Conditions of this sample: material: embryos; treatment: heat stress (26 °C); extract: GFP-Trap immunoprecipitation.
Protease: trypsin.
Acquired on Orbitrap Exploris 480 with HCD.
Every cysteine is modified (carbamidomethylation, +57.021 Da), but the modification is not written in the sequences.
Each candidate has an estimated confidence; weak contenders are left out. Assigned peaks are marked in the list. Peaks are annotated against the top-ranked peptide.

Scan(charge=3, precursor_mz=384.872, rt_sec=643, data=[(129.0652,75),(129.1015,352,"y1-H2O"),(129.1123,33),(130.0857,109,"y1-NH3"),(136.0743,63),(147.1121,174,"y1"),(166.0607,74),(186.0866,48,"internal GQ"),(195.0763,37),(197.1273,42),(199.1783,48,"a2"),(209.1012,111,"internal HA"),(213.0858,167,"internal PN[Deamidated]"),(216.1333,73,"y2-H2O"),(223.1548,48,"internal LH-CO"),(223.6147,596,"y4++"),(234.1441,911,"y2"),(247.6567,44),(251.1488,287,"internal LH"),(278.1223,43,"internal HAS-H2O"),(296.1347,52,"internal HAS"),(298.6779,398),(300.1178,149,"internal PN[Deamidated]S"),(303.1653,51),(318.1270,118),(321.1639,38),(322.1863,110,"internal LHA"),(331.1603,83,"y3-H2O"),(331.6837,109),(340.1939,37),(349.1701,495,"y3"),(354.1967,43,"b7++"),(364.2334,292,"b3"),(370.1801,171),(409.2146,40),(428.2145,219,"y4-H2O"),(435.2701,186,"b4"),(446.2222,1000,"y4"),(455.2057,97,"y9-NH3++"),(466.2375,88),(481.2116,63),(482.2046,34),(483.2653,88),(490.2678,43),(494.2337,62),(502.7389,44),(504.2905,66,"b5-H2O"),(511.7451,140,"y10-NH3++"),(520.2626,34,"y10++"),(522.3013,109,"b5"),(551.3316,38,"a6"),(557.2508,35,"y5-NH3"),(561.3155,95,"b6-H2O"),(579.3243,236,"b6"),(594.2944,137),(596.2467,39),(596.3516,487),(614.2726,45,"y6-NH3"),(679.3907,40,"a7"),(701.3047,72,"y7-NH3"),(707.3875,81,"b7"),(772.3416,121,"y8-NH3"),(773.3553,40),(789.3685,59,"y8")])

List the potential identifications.
#1 ILHASGQPN[Deamidated]SK (99%)

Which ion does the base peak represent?
The signal at m/z 446.2222 corresponds to y4, namely the last 4 residues (PNSK), charge 1+.

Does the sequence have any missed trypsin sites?
No, none.

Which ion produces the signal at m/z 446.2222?
Ion: y4. m/z: 446.2222. Corresponds to the last 4 residues (PNSK), charge 1+.